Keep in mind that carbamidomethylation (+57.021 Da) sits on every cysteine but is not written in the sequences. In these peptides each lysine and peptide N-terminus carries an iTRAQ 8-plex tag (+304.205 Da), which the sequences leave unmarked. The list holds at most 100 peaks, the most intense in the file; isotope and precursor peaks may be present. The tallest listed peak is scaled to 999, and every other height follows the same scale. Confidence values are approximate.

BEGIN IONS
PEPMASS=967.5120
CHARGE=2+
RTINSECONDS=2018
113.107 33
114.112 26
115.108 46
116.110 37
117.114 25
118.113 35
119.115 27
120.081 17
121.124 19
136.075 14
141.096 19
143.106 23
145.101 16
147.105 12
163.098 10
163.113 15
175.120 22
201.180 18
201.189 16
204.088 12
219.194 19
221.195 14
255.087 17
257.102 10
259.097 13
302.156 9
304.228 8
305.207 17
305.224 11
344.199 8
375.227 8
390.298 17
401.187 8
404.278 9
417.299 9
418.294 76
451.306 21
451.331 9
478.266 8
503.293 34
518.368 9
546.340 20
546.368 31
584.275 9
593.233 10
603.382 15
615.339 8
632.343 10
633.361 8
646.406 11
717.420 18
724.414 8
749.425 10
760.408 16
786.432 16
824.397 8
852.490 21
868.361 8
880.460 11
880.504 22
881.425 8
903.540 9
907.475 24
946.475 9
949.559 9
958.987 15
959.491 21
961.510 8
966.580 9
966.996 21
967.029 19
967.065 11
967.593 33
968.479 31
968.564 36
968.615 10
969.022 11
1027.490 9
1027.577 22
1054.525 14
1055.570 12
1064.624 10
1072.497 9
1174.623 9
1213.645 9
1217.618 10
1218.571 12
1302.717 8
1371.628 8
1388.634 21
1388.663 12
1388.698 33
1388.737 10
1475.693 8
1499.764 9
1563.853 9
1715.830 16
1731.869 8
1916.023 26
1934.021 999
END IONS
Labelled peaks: reporter at 113.107, reporter at 114.112, reporter at 115.108, reporter at 116.110, reporter at 117.114, reporter at 118.113, reporter at 119.115, imm Y at 136.075, y1+ at 175.120, a1+ at 390.298, b1+ at 418.294, y4+ at 503.293, a2+ at 518.368, b2+ at 546.368, b3+ at 603.382, y5+ at 632.343, b4+ at 717.420, y6+ at 760.408, a5+ at 852.490, b5+ at 880.504, y7+ at 907.475, parent-NH3++ at 958.987, parent-NH3++ isotope at 959.491, b6+ at 1027.577, y8+ at 1054.525, b7+ at 1174.623, y9+ at 1217.618, y11-NH3+ at 1371.628, y11+ at 1388.663, parent+ at 1934.021
Putative IDs:
1. LQGNYFFQEQLSR | 99%
Modifications: only the fixed ones
Molecular formula: C81[13C]7H132N23[15N]O25
Error: +4.8 ppm
Intensity explained: 64%
Backbone bonds with an ion: 10 of 12
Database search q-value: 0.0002
Protein match: Uncharacterized protein (Ahy_Scaffold1g106726, A0A444WRN4)
Location: 29-41
Organism: Arachis hypogaea
Precursor neutral mass: 1933.009 Da
Order not fixed by the main ion series: Q10-S12

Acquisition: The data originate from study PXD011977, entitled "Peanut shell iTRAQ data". This one is from Arachis hypogaea. The proteins underwent trypsin digestion. Instrument | TripleTOF 5600.